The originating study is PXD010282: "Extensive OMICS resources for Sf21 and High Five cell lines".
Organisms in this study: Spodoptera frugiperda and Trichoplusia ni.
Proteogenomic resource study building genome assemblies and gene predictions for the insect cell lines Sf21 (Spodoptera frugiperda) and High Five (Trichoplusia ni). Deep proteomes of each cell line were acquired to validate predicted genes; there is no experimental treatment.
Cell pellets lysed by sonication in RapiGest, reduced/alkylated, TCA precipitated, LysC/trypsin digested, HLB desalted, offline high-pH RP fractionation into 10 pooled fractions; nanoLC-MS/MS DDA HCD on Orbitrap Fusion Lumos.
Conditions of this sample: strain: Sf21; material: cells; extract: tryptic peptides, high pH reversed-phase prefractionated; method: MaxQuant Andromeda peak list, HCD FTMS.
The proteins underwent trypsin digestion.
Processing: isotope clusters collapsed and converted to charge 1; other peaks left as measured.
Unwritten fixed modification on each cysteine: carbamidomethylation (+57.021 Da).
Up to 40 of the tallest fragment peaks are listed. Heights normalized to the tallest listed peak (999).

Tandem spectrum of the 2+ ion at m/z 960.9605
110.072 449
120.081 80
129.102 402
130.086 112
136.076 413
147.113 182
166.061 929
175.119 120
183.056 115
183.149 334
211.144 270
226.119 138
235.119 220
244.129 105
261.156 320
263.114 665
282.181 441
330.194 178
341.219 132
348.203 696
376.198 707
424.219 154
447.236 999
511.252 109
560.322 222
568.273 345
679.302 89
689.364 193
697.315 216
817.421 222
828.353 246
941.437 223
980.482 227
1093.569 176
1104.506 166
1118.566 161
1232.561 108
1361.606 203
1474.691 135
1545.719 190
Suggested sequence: (fo)-HPLALEQYLMEGSYNK (prob. 85%) or other (prob. 15%)
Modified residues: formylation on the N-terminus
Chemical formula: C86H129N21O27S
Calculated mass: 1919.9087 Da
Bond coverage: 15 of 15
Labelled peaks: 147.113 y(1); 261.156 y(2); 424.219 y(3); 511.252 y(4); 568.273 y(5); 697.315 y(6); 828.353 y(7); 941.437 y(8); 1104.506 y(9); 1232.561 y(10); 1361.606 y(11); 1474.691 y(12); 1545.719 y(13); 166.061 b(1); 263.114 b(2); 376.198 b(3); 447.236 b(4); 560.322 b(5); 689.364 b(6); 817.421 b(7); 980.482 b(8); 1093.569 b(9); 129.102 y(1)-H2O; 130.086 y(1)-NH3; 244.129 y(2)-NH3; 679.302 y(6)-H2O; 235.119 a(2); 348.203 a(3); 183.149 int(PL-CO); 211.144 int(PL); 282.181 int(PLA); 110.072 H immonium; 136.076 Y immonium